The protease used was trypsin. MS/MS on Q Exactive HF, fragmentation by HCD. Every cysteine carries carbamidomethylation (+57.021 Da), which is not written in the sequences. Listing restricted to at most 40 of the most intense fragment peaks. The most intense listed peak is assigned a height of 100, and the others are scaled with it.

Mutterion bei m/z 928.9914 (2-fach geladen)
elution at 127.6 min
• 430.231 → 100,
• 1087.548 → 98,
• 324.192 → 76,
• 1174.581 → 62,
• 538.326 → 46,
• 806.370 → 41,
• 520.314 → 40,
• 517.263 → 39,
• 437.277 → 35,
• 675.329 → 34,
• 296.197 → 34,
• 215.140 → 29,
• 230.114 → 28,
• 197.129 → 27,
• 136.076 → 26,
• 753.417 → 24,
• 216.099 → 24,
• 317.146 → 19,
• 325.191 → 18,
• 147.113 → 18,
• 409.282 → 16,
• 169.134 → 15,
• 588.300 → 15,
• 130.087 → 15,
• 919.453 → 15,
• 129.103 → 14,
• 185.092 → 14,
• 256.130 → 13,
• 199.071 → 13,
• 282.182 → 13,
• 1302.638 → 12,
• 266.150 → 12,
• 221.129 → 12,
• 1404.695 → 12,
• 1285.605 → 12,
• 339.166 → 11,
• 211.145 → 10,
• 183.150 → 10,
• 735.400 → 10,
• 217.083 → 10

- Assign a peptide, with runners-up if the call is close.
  {"QIVLTQSPAIMSASPGEK": "98%"}

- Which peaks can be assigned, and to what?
  129.103 (y1-H2O), 130.087 (y1-NH3), 147.113 (y1), 185.092 (int(SP)), 197.129 (int(LT-H2O)), 215.140 (int(LT)), 216.099 (int(QS)), 230.114 (int(TQ)), 256.130 (int(SPA)), 282.182 (int(PAI)), 317.146 (int(TQS)), 324.192 (b3-NH3), 430.231 (y4), 437.277 (b4-NH3), 517.263 (y5), 538.326 (b5-NH3), 588.300 (y6), 675.329 (y7), 753.417 (b7-NH3), 806.370 (y8), 919.453 (y9), 1087.548 (y11), 1174.581 (y12), 1285.605 (y13-NH3), 1302.638 (y13)

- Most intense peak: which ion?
  It is y4 at m/z 430.231: the last 4 residues (PGEK), charge 1+.